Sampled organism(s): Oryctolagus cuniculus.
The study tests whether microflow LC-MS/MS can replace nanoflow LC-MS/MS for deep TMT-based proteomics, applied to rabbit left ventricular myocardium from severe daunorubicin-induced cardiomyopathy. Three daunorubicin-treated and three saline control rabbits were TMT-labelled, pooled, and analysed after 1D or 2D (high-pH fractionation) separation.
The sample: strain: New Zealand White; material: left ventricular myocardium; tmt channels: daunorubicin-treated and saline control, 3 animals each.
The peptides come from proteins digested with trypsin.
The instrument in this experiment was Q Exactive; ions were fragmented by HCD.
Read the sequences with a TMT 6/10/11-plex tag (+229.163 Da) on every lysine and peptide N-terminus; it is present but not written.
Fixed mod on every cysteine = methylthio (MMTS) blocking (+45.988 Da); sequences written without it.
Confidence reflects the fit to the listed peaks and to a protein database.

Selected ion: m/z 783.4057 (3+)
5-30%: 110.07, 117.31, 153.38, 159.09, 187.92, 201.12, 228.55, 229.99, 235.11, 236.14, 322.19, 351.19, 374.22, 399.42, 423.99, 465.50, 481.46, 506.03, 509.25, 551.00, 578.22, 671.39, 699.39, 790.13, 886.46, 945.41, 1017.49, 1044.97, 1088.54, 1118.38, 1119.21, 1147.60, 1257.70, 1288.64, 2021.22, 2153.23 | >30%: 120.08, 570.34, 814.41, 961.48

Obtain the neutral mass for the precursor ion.
2347.195 Da. Working: subtract the proton mass 1.00728 from the m/z, then multiply by 3.

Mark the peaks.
{"110.07": "imm. H", "120.08": "imm. F", "201.12": "int SL", "322.19": "y2", "351.19": "y5²⁺", "374.22": "b2", "509.25": "y9²⁺", "570.34": "b4", "699.39": "b5", "814.41": "b6", "886.46": "y8", "961.48": "b7", "1017.49": "y9", "1088.54": "y10", "1147.60": "b9", "1288.64": "y12"}

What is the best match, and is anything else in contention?
1. SGPVEDFVSLAMAGGHLEFR (99%)

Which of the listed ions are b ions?
b2, b4, b5, b6, b7 and b9.

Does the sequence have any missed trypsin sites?
Zero missed sites.

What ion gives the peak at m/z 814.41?
The peak at m/z 814.41 comes from b6, that is, the first 6 residues (SGPVED), charge 1+.

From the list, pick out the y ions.
y2, y5, y8, y9, y10 and y12.